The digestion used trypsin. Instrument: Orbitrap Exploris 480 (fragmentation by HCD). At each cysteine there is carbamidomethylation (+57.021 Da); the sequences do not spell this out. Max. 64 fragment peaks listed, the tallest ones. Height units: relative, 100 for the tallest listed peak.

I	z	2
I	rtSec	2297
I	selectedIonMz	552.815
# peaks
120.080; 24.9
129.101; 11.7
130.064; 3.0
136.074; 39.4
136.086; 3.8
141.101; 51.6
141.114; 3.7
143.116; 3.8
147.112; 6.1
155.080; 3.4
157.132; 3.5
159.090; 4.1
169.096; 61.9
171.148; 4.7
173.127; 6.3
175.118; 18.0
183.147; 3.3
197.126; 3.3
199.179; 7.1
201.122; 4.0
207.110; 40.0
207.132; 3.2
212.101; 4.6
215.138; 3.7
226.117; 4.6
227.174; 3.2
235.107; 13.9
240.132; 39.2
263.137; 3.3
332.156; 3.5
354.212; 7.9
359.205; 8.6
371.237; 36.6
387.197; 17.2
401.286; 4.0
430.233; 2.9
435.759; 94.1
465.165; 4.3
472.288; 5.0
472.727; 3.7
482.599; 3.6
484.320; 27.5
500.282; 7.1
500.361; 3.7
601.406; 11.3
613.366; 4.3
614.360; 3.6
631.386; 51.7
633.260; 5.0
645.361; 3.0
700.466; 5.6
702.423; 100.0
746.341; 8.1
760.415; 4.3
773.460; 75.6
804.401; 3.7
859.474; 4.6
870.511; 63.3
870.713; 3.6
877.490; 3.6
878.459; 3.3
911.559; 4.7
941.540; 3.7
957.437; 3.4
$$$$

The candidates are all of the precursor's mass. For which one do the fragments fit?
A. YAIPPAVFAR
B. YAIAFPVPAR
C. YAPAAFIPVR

Option C: YAPAAFIPVR.

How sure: 0.99
Peak annotations: 175.118: y1 +R, 371.237: y3 +PV, 484.320: y4 +I, 631.386: y5 +F, 702.423: y6 +A, 773.460: y7 +A, 870.511: y8 +P, 435.759: y8^2, 941.540: y9 +A, 235.107: b2 +YA, 332.156: b3 +P, 354.212: y3-NH3, 614.360: y5-NH3, 207.110: a2, 141.101: internal AP-CO, 169.096: internal AP, 197.126: internal PV, 240.132: internal APA, 387.197: internal PAAF, 500.282: internal PAAFI, 120.080: immonium F, 136.074: immonium Y